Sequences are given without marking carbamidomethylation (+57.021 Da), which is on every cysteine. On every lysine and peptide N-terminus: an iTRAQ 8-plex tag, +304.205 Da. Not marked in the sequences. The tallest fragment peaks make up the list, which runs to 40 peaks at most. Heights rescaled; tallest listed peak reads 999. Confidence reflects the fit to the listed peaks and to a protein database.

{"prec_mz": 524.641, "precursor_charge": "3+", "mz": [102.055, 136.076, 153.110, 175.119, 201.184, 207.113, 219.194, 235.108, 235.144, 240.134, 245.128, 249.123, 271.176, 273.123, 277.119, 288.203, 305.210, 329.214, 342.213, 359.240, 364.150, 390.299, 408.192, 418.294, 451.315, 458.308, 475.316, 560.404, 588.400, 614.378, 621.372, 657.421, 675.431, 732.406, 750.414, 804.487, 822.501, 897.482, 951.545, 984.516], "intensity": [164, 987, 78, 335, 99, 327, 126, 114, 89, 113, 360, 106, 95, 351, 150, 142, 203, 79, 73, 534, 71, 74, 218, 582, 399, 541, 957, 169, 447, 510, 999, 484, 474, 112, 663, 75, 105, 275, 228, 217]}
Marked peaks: 102.055 immonium E, 136.076 immonium Y, 175.119 y1, 207.113 int. SF-CO, 235.108 int. SF, 249.123 int. FE-CO, 271.176 y2-NH3, 277.119 int. FE, 288.203 y2, 305.210 intact tag, 342.213 y3-NH3, 359.240 y3, 364.150 int. SFE, 390.299 a1, 418.294 b1, 458.308 y4, 475.316 b2, 560.404 a3, 588.400 b3, 621.372 y5, 657.421 b4-H2O, 675.431 b4, 732.406 y6-H2O, 750.414 y6, 804.487 b5-H2O, 822.501 b5, 897.482 y7, 951.545 b6, 984.516 y8
Sequence: IGLSFEYVALR [99%]
PTMs: only the fixed ones
Elemental formula: C67[13C]7H118N17[15N]O19
Explained intensity: 80%
Bonds covered: 10 of 10
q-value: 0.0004
Protein match: SET domain-containing protein (PHATRDRAFT_bd1764, B7S4G9)
Location: 497-507
Protein's organism: Phaeodactylum tricornutum
Order taken from the database: none

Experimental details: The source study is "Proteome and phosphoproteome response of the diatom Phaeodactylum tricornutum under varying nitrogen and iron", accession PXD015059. Sample species: Phaeodactylum tricornutum. The diatom Phaeodactylum tricornutum was grown under varying iron levels over a diel cycle, or under short-term nitrogen changes with different nitrogen sources. The proteome and phosphoproteome were profiled with iTRAQ labelling to find phosphorylation changes tied to nutrient status. The sample was digested using trypsin. The mass spectrometer was LTQ Orbitrap Velos.